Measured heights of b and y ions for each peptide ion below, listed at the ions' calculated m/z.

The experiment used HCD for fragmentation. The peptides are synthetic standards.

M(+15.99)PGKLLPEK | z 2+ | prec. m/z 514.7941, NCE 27
mz 147.11 abund 46 y1
mz 245.10 abund 24 b2
mz 276.16 abund 9 y2
mz 302.12 abund 5 b3
mz 364.24 abund 1 y6^2+
mz 373.21 abund 100 y3
mz 377.22 abund 3 b7^2+
mz 392.75 abund 17 y7^2+
mz 430.21 abund 15 b4
mz 441.28 abund 28 y8^2+
mz 441.74 abund 6 b8^2+
mz 486.29 abund 22 y4
mz 543.30 abund 10 b5
mz 599.38 abund 34 y5
mz 656.38 abund 43 b6
mz 727.47 abund 12 y6
mz 753.43 abund 2 b7
mz 784.49 abund 41 y7
mz 881.55 abund 28 y8
mz 882.48 abund 21 b8

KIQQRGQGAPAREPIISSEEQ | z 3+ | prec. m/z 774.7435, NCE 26
mz 147.08 abund 61 y1
mz 242.19 abund 1 b2
mz 276.12 abund 18 y2
mz 327.71 abund 1 b5^2+
mz 405.16 abund 6 y3
mz 420.25 abund 2 b7^2+
mz 448.76 abund 1 b8^2+
mz 484.28 abund 13 b9^2+
mz 492.19 abund 5 y4
mz 579.23 abund 8 y5
mz 646.37 abund 4 b12^2+
mz 678.34 abund 2 y12^2+
mz 692.31 abund 5 y6
mz 710.89 abund 11 b13^2+
mz 759.42 abund 2 b14^2+
mz 815.96 abund 33 b15^2+
mz 872.50 abund 59 b16^2+
mz 902.45 abund 2 y8
mz 916.02 abund 23 b17^2+
mz 959.53 abund 22 b18^2+
mz 967.54 abund 4 b9
mz 976.99 abund 2 y18^2+
mz 1024.06 abund 95 b19^2+
mz 1041.02 abund 12 y19^2+
mz 1088.58 abund 100 b20^2+
mz 1097.56 abund 9 y20^2+
mz 1355.68 abund 2 y12

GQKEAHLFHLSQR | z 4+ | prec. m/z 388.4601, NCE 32
mz 175.12 abund 20 y1
mz 186.09 abund 10 b2
mz 252.15 abund 8 y4^2+
mz 303.18 abund 12 y2
mz 314.18 abund 2 b3
mz 320.68 abund 29 y5^2+
mz 326.16 abund 5 b6^2+
mz 346.53 abund 10 y8^3+
mz 350.18 abund 4 b9^3+
mz 370.21 abund 29 y9^3+
mz 382.71 abund 5 b7^2+
mz 390.21 abund 100 y3
mz 394.21 abund 16 y6^2+
mz 413.22 abund 4 y10^3+
mz 443.22 abund 5 b4
mz 450.76 abund 14 y7^2+
mz 455.92 abund 9 y11^3+
mz 503.29 abund 51 y4
mz 519.29 abund 11 y8^2+
mz 524.77 abund 10 b9^2+
mz 554.80 abund 7 y9^2+
mz 619.33 abund 11 y10^2+
mz 640.35 abund 19 y5
mz 651.32 abund 5 b6
mz 764.40 abund 2 b7
mz 787.42 abund 12 y6
mz 900.51 abund 6 y7
mz 911.47 abund 4 b8

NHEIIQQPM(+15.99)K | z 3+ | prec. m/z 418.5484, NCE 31
mz 147.11 abund 11 y1
mz 252.11 abund 36 b2
mz 294.15 abund 8 y2
mz 381.15 abund 77 b3
mz 391.20 abund 73 y3
mz 437.25 abund 4 y7^2+
mz 494.24 abund 100 b4
mz 519.26 abund 3 y4
mz 607.32 abund 28 b5
mz 735.38 abund 7 b6

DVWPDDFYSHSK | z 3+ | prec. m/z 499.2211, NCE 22
mz 147.11 abund 1 y1
mz 215.10 abund 17 b2
mz 234.14 abund 1 y2
mz 371.20 abund 1 y3
mz 384.69 abund 1 y6^2+
mz 401.18 abund 3 b3
mz 458.24 abund 2 y4
mz 548.24 abund 65 y9^2+
mz 621.30 abund 2 y5
mz 631.76 abund 1 b10^2+
mz 641.28 abund 100 y10^2+
mz 728.29 abund 1 b6
mz 768.37 abund 1 y6
mz 998.42 abund 2 y8
mz 1095.47 abund 2 y9

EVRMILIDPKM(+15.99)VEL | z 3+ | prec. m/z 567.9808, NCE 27
mz 132.10 abund 100 y1
mz 229.12 abund 19 b2
mz 315.18 abund 9 b5^2+
mz 366.70 abund 15 y6^2+
mz 371.72 abund 9 b6^2+
mz 537.30 abund 14 y9^2+
mz 598.35 abund 7 b10^2+
mz 629.34 abund 38 b5
mz 671.86 abund 21 b11^2+
mz 721.40 abund 27 b12^2+
mz 732.40 abund 38 y6
mz 742.43 abund 77 b6
mz 785.92 abund 35 b13^2+
mz 847.42 abund 8 y7
mz 855.51 abund 35 b7
mz 970.54 abund 66 b8
mz 1195.69 abund 9 b10

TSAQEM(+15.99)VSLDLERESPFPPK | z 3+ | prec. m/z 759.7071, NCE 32
mz 147.11 abund 14 y1
mz 189.09 abund 18 b2
mz 244.17 abund 19 y2
mz 341.22 abund 100 y3
mz 585.34 abund 4 y5
mz 600.32 abund 12 y10^2+
mz 657.84 abund 7 y11^2+
mz 672.37 abund 4 y6
mz 757.90 abund 37 y13^2+
mz 807.43 abund 22 y14^2+
mz 880.95 abund 16 y15^2+
mz 945.47 abund 35 y16^2+
mz 1009.50 abund 13 y17^2+
mz 1045.02 abund 6 y18^2+
mz 1199.64 abund 5 y10
mz 1514.78 abund 4 y13

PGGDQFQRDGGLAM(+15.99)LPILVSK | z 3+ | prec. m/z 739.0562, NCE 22
mz 147.11 abund 18 y1
mz 155.08 abund 19 b2
mz 234.14 abund 94 y2
mz 327.13 abund 54 b4
mz 333.21 abund 28 y3
mz 458.78 abund 9 y8^2+
mz 494.30 abund 35 y9^2+
mz 501.23 abund 41 b9^2+
mz 558.25 abund 14 b11^2+
mz 614.79 abund 100 b12^2+
mz 650.31 abund 66 b13^2+
mz 656.43 abund 78 y6
mz 723.83 abund 79 b14^2+
mz 743.43 abund 18 y14^2+
mz 769.52 abund 32 y7
mz 780.37 abund 79 b15^2+
mz 880.99 abund 21 y16^2+
mz 885.44 abund 15 b17^2+
mz 916.55 abund 36 y8
mz 941.98 abund 31 b18^2+
mz 945.02 abund 78 y17^2+
mz 987.59 abund 33 y9
mz 991.51 abund 76 b19^2+
mz 1031.04 abund 17 y19^2+
mz 1035.03 abund 16 b20^2+
mz 1059.55 abund 35 y20^2+

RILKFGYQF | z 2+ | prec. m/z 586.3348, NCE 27
mz 166.09 abund 16 y1
mz 270.19 abund 14 b2
mz 294.14 abund 45 y2
mz 383.28 abund 57 b3
mz 439.77 abund 10 b7^2+
mz 457.21 abund 8 y3
mz 503.80 abund 94 b8^2+
mz 511.37 abund 58 b4
mz 514.23 abund 8 y4
mz 658.44 abund 33 b5
mz 661.30 abund 10 y5
mz 715.46 abund 32 b6
mz 789.39 abund 11 y6
mz 878.52 abund 100 b7
mz 902.48 abund 9 y7
mz 1006.58 abund 10 b8
mz 1015.56 abund 9 y8

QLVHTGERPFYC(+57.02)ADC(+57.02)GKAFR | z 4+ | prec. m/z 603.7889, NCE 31
mz 175.12 abund 13 y1
mz 242.15 abund 35 b2
mz 261.16 abund 7 y4^2+
mz 289.67 abund 8 y5^2+
mz 322.19 abund 12 y2
mz 341.22 abund 9 b3
mz 369.69 abund 100 y6^2+
mz 393.22 abund 43 y3
mz 427.20 abund 12 y7^2+
mz 461.25 abund 17 b8^2+
mz 497.89 abund 5 y12^3+
mz 521.32 abund 14 y4
mz 578.34 abund 26 y5
mz 611.94 abund 27 y15^3+
mz 612.27 abund 29 b15^3+
mz 645.63 abund 61 y16^3+
mz 664.84 abund 7 b11^2+
mz 691.31 abund 84 y17^3+
mz 724.34 abund 69 y18^3+
mz 738.37 abund 23 y6
mz 746.33 abund 10 y12^2+
mz 837.89 abund 11 b14^2+
mz 853.40 abund 16 y7
mz 917.41 abund 18 y15^2+
mz 917.90 abund 15 b15^2+
mz 967.94 abund 37 y16^2+

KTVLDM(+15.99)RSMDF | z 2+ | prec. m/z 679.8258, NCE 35
mz 166.09 abund 36 y1
mz 230.15 abund 82 b2
mz 281.11 abund 32 y2
mz 329.22 abund 37 b3
mz 442.30 abund 20 b4
mz 474.25 abund 4 b8^2+
mz 515.72 abund 2 y8^2+
mz 539.77 abund 6 b9^2+
mz 557.33 abund 24 b5
mz 597.29 abund 29 b10^2+
mz 655.29 abund 22 y5
mz 802.32 abund 100 y6
mz 917.35 abund 57 y7
mz 1030.43 abund 72 y8
mz 1129.50 abund 61 y9
mz 1230.55 abund 40 y10